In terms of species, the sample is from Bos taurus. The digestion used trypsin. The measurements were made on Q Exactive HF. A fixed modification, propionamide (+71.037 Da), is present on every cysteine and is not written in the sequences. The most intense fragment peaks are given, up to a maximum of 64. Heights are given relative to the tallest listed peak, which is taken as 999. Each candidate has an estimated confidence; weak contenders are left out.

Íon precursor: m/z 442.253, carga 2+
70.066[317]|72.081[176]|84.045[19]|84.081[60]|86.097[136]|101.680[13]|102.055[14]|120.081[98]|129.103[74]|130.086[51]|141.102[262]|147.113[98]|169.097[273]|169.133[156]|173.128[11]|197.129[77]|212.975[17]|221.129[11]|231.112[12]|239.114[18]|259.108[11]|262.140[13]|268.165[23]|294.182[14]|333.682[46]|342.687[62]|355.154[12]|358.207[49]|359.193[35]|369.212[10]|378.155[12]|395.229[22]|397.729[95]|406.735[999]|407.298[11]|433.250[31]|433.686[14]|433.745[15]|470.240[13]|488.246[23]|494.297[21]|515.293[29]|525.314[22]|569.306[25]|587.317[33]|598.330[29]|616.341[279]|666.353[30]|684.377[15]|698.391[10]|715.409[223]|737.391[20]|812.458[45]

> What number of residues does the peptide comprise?
Peptide length = 8 residues.

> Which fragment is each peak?
immonium P 70.07, immonium V 72.08, immonium K-NH3 84.08, y1-H2O 129.10, y1-NH3 130.09, a2 141.10, y1 147.11, b2 169.10, PV-CO internal 169.13, PV internal 197.13, y2 262.14, b3 268.17, y6²⁺ 358.21, y3 359.19, b4 369.21, y7-H2O²⁺ 397.73, y7²⁺ 406.74, prec-H2O²⁺ 433.25, y4 515.29, b5 525.31, y5-H2O 598.33, y5 616.34, PVTRPD internal 666.35, y6 715.41, b7 737.39, y7 812.46

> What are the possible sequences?
APVTRPDK
Confidence: 0.99

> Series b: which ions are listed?
b2, b3, b4, b5 and b7.